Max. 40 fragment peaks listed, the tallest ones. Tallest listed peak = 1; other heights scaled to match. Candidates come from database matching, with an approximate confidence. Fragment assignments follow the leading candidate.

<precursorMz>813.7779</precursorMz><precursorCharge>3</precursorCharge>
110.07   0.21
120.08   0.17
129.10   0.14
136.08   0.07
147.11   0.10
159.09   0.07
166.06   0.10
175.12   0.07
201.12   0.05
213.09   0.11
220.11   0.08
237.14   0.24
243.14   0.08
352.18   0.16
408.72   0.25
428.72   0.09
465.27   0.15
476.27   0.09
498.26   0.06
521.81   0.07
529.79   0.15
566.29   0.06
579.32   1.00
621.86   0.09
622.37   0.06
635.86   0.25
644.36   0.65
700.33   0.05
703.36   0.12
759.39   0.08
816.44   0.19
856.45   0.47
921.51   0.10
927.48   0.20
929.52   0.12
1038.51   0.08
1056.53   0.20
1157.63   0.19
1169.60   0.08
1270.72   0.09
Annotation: 147.11 (y(1) +K), 476.27 (y(4) +SLE), 644.36 (y(6) +PA), 759.39 (y(7) +D), 856.45 (y(8) +P), 428.72 (y(8) 2+), 927.48 (y(9) +A), 1056.53 (y(10) +E), 1169.60 (y(11) +L), 237.14 (b(2) +VH), 566.29 (b(5) +DTI), 703.36 (b(6) +H), 352.18 (b(6) 2+), 816.44 (b(7) +L), 408.72 (b(7) 2+), 929.52 (b(8) +L), 465.27 (b(8) 2+), 521.81 (b(9) 2+ +L), 1157.63 (b(10) +D), 579.32 (b(10) 2+), 1270.72 (b(11) +L), 635.86 (b(11) 2+), 129.10 (y(1)-H2O), 1038.51 (y(10)-H2O), 201.12 (internal-SL), 213.09 (internal-PD), 243.14 (internal-LE), 498.26 (internal-PASLE), 110.07 (H immonium)
Proposed sequence: VHDTIHLLLDLLEAPDPASLEK
Confidence: confident, 99%
Modifications: none | Chemical formula: C110H179N27O35 | Theoretical neutral mass: 2438.3057 Da | Cleavages seen: 15 of 21 | Neutral mass: 2438.312 Da | Stretches of unproven order: V1-H2, D3-I5, P17-A18, S19-E21

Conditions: Digestion protease: trypsin. Note that fragmentation was by HCD.